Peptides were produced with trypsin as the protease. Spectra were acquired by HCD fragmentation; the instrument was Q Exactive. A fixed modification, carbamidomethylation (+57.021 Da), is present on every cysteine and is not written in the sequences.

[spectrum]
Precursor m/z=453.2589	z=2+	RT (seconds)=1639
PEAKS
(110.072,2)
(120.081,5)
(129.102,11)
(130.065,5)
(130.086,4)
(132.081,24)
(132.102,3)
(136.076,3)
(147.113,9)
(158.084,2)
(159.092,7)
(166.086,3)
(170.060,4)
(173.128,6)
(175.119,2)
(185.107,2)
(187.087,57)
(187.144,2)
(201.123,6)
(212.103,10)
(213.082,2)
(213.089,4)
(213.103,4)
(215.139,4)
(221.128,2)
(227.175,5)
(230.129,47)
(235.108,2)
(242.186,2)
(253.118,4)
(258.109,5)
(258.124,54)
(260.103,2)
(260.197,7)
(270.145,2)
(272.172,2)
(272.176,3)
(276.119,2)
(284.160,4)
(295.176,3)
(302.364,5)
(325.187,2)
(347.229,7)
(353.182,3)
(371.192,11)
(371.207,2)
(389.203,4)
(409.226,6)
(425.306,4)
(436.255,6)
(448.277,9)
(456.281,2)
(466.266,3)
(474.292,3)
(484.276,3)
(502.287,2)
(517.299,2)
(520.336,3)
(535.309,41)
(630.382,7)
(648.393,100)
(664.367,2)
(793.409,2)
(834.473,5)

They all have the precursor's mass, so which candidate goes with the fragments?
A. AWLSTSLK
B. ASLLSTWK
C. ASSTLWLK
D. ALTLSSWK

Option A. b and y ions with a match: 9 for A, 2 for B, 3 for C and 2 for D.

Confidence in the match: 0.99
Identified fragments: 129.10 (y1-H2O); 130.09 (y1-NH3); 147.11 (y1); 159.09 (Imm-W); 173.13 (int. LS-CO); 201.12 (int. LS); 230.13 (a2); 242.19 (y2-H2O); 258.11 (int. STS-H2O); 258.12 (b2); 260.20 (y2); 276.12 (int. STS); 347.23 (y3); 371.21 (b3); 389.20 (int. LSTS); 409.23 (y7-NH3++); 448.28 (y4); 517.30 (y5-H2O); 535.31 (y5); 630.38 (y6-H2O); 648.39 (y6); 834.47 (y7)